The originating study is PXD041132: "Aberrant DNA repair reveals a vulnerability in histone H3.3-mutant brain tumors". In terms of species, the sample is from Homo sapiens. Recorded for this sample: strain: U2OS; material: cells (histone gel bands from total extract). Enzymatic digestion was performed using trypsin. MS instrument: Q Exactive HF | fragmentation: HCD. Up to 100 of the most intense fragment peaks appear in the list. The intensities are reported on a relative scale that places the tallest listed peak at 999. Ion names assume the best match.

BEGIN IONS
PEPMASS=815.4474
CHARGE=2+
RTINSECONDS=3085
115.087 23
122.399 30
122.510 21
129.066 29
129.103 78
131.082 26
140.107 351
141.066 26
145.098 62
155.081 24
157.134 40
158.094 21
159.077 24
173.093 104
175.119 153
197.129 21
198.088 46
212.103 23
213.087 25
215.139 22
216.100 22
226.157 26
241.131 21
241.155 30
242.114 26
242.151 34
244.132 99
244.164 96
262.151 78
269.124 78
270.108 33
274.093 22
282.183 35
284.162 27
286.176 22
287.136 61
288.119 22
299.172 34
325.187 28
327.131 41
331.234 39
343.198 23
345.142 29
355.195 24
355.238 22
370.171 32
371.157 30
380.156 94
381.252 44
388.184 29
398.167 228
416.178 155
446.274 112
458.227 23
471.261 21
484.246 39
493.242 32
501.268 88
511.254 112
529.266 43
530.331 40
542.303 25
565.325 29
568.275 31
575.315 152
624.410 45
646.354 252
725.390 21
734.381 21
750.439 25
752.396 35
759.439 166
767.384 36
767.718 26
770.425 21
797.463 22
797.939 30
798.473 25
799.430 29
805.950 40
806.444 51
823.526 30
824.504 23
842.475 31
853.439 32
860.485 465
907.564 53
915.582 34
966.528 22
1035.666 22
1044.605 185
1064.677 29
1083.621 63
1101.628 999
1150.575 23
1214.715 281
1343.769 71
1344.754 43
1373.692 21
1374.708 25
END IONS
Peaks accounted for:
ion	m/z
y1 +R	175.119
y2 +S	262.151
y3 +K(+56.03)	446.274
y4 +E	575.315
y5 +A	646.354
y6 +L	759.439
y7 +T	860.485
y8 +K(+56.03)	1044.605
y9 +G	1101.628
y10 +I	1214.715
b2 +AG	129.066
b4 +GT	287.136
b5 +E	416.178
b6 +I	529.266
y7-H2O	842.475
y9-H2O	1083.621
b4-H2O	269.124
b5-H2O	398.167
b6-H2O	511.254
b7-H2O	568.275
b8-H2O	752.396
b9-H2O	853.439
b10-H2O	966.528
a3	158.094
a5	388.184
a6	501.268
prec-H2O^2	806.444
internal-GT-CO	131.082
internal-GT-H2O	141.066
internal-GT	159.077
internal-TL-H2O	197.129
internal-GGT-H2O	198.088
internal-TL	215.139
internal-GGT	216.100
internal-GK(+56.03)	242.151
internal-GTE-H2O	270.108
internal-K(+56.03)T	286.176
internal-GTE	288.119
internal-GK(+56.03)T-H2O	325.187
internal-GK(+56.03)T	343.198
internal-GGTE	345.142
Peptide call: AGGTEIGK(+56.03)TLAEK(+56.03)SR - 0.90
Precursor error: +4.2 ppm | Bonds covered: 12 of 14 | Protein's organism: Homo sapiens | Neutral mass: 1628.880 Da | Residues whose order the peaks leave open: A1-G2, G3-T4